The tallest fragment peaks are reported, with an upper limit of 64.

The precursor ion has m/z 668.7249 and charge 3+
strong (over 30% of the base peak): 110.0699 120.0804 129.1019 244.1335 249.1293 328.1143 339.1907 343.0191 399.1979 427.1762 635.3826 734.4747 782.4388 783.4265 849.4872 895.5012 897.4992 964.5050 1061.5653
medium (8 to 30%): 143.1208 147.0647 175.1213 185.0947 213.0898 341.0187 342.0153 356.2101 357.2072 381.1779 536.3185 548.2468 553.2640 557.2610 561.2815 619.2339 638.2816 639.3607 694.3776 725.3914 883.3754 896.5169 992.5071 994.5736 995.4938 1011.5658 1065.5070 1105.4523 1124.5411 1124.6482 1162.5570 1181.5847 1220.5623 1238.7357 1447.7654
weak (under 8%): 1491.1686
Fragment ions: 175.1213 y1+ | 725.3914 y6+ | 782.4388 y7+ | 895.5012 y8+ | 994.5736 y9+ | 896.5169 y17++ | 897.4992 b9+ | 110.0699 immonium H
Sequence: VLKDLDGVGLVIGNVIHSR - 0.90
Elemental formula: C89H154N26O26
Bond coverage: 7 of 18
Protein match: Prominin 2 (PROM2, G1SMB9)
Protein positions: 222-240
Observed mass: 2003.153 Da
Order not fixed by the main ion series: V1-L2, K3-G9, N14-S18

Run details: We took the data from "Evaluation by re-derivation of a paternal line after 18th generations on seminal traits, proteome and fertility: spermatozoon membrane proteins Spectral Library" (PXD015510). Taxon: Oryctolagus cuniculus cuniculus. Sample details: strain: paternal line R; material: spermatozoa. Digestion: trypsin. Spectra were acquired on TripleTOF 5600.